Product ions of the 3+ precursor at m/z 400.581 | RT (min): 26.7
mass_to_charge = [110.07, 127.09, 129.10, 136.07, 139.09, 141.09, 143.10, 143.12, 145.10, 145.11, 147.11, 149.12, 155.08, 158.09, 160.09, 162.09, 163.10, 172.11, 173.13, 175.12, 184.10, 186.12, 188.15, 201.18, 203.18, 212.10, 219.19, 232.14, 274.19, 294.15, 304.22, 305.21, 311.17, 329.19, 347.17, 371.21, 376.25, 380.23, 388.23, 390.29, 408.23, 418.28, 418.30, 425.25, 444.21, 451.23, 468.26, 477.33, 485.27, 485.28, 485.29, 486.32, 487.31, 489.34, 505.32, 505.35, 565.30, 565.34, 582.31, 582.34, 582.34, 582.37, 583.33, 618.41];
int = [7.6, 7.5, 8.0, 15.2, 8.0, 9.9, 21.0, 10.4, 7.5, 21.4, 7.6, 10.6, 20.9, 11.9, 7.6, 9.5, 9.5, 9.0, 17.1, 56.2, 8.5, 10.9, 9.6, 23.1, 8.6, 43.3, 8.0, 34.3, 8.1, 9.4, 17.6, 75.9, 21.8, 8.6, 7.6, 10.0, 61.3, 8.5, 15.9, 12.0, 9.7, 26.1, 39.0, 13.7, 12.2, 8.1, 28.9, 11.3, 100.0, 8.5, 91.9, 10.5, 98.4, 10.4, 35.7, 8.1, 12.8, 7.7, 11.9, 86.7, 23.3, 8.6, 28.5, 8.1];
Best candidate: (itraq8)-LSLPPNVR
Confidence: probable, 90%
Mods: an iTRAQ 8-plex tag on the N-terminus
Molecular formula: C47[13C]7H94N15[15N]O14
Share of listed intensity explained: 38%
Bonds covered: 7 of 7
Neutral mass: 1198.721 Da
Order taken from the database: none
Peak labels:
m/z 158.09: y1-NH3
m/z 175.12: y1
m/z 274.19: y2
m/z 305.21: tag ion
m/z 311.17: internal PNV
m/z 371.21: y3-NH3
m/z 388.23: y3
m/z 418.30: b1
m/z 468.26: y4-NH3
m/z 477.33: a2
m/z 485.28: y4
m/z 487.31: b2-H2O
m/z 505.32: b2
m/z 565.30: y5-NH3
m/z 582.34: y5
m/z 618.41: b3

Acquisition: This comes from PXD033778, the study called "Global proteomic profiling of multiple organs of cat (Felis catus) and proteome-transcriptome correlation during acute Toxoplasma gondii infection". Sample organism: Felis catus. Experimental condition: time: 7 days post-infection. The sample was digested using trypsin. Acquisition was done on TripleTOF 5600.